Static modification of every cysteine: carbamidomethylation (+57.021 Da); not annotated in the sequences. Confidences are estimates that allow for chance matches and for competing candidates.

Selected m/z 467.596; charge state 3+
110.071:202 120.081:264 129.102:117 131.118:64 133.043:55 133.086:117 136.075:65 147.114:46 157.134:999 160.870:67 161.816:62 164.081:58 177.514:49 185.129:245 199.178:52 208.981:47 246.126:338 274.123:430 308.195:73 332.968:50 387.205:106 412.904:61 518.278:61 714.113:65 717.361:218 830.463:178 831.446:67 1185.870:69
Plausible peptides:
* AIICLLAQFSHK (prob. 90%)
Mods: only the fixed ones | Elemental formula: C64H105N17O16S | Bonds covered: 5 of 11 | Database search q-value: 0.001 | Neutral mass: 1399.766 Da | Order not shown by the fragments: A1-I2, I3-L5, A7-Q8, F9-H11
What each peak is: 147.114 -> y1, 518.278 -> y4, 717.361 -> y6, 830.463 -> y7, 185.129 -> b2, 129.102 -> y1-H2O, 157.134 -> a2, 246.126 -> internal IC-CO, 274.123 -> internal IC, 387.205 -> internal IIC, 110.071 -> H immonium, 120.081 -> F immonium, 133.043 -> C(cam) immonium

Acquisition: Conditions of this sample: organism: Helicobacter pylori. Enzyme: trypsin.